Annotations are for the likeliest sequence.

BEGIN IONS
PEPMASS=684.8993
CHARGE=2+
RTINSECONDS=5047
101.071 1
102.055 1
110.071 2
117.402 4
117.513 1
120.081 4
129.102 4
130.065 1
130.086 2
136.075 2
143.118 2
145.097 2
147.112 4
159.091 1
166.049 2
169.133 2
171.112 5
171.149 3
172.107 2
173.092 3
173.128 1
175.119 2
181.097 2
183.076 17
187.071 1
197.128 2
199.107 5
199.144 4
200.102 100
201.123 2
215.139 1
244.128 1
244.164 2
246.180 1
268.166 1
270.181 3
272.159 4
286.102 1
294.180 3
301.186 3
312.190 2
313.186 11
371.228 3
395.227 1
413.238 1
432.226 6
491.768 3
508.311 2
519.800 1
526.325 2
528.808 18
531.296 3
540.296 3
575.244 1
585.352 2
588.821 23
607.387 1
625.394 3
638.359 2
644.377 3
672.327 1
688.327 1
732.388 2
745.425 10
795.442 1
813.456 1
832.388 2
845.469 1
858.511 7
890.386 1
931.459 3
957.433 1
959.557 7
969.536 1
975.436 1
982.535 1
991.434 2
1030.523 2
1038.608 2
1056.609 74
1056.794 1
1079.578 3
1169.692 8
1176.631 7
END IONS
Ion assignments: 147.112 -> y1 +K, 244.164 -> y2 +P, 301.186 -> y3 +G, 432.226 -> y4 +M, 531.296 -> y5 +V, 644.377 -> y6 +L, 745.425 -> y7 +T, 858.511 -> y8 +I, 959.557 -> y9 +T, 1056.609 -> y10 +P, 528.808 -> y10^2+, 1169.692 -> y11 +I, 585.352 -> y11^2+, 200.102 -> b2 +AQ, 313.186 -> b3 +I, 129.102 -> y1-H2O, 130.086 -> y1-NH3, 1038.608 -> y10-H2O, 519.800 -> y10-H2O^2+, 183.076 -> b2-NH3, 172.107 -> a2, 171.112 -> PT-CO internal, 181.097 -> PT-H2O internal, 197.128 -> TI-H2O internal, 199.107 -> PT internal, 215.139 -> TI internal, 294.180 -> IPT-H2O internal, 312.190 -> IPT internal, 413.238 -> PTIT internal, 526.325 -> PTITL internal, 625.394 -> PTITLV internal, 101.071 -> imm Q
Call: AQIPTITLVMGPK
How sure: confident
Chemical formula: C62H109N15O17S; Calculated monoisotopic mass: 1367.7847 Da; Mass error: -0.4 ppm; Neutral mass: 1367.784 Da

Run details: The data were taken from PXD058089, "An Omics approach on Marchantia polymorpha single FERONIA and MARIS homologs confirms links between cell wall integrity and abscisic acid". Sample source (organism): Marchantia polymorpha. The sample: run type: fraction series; material: thallus with rhizoids; pooled conditions: Tak-1, Tak-2, Mpfer-1, Mpmri-1; extract: strong cation exchange fractionation; fraction: SCX fraction 7. The protease used was trypsin. Mass spectrometer: Q Exactive Plus. Fragmentation method: HCD.